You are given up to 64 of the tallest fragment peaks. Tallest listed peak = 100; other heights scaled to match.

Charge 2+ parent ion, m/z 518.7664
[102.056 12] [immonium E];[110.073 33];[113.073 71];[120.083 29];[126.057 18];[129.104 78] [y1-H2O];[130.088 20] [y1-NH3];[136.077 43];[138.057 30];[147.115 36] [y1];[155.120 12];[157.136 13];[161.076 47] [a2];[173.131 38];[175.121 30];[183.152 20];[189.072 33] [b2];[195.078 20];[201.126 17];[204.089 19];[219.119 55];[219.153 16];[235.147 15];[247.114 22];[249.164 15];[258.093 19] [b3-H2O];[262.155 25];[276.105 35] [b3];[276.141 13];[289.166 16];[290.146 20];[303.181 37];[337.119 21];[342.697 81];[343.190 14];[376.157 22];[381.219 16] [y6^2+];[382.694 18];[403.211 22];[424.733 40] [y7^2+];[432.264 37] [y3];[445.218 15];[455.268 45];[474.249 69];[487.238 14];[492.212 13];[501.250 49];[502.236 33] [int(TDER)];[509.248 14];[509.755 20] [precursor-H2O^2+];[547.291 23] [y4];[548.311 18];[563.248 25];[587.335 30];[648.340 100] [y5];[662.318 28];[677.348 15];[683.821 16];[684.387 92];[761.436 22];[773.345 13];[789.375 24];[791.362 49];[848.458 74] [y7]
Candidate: GMSITDERK
How sure: secure, 99%
Calculated monoisotopic mass: 1035.5019 Da | Bonds covered: 6 of 8

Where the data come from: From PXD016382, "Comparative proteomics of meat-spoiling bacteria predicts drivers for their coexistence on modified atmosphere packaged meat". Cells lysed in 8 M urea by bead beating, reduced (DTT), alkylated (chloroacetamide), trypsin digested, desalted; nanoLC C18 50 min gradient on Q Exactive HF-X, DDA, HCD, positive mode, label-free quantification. Recorded for this sample: material: bacterial cells; medium: meat simulation medium; time: exponential growth phase. enzyme=trypsin. MS/MS on Q Exactive HF-X, fragmentation by HCD.